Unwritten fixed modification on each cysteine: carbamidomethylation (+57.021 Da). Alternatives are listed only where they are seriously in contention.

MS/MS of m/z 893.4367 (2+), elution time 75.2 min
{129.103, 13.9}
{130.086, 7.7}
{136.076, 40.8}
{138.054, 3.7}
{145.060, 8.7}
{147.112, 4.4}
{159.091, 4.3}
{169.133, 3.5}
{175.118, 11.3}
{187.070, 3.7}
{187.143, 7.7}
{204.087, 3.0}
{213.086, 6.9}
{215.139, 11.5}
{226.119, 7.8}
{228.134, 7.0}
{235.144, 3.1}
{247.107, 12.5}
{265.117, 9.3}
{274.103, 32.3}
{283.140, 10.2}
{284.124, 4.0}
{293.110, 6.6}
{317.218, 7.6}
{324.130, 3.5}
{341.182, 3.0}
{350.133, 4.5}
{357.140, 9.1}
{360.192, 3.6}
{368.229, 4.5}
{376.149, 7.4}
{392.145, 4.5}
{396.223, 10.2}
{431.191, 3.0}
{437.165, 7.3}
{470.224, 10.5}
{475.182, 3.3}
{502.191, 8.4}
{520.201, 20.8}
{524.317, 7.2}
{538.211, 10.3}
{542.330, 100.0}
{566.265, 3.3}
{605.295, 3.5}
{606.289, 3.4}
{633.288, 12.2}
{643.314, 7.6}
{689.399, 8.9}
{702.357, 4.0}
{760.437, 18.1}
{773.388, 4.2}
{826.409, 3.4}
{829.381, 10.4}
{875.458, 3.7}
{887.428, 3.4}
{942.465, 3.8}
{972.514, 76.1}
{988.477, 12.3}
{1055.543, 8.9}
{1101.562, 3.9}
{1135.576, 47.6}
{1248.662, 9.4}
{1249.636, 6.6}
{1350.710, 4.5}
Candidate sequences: no confident match

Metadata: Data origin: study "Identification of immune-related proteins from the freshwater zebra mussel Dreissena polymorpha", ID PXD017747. Source organism: Dreissena polymorpha. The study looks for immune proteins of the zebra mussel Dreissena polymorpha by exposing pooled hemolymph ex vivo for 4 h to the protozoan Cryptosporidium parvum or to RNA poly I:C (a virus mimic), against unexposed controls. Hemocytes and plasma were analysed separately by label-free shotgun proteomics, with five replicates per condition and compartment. Protease for the digest: trypsin. The mass spectrometer used for acquisition was Q Exactive HF.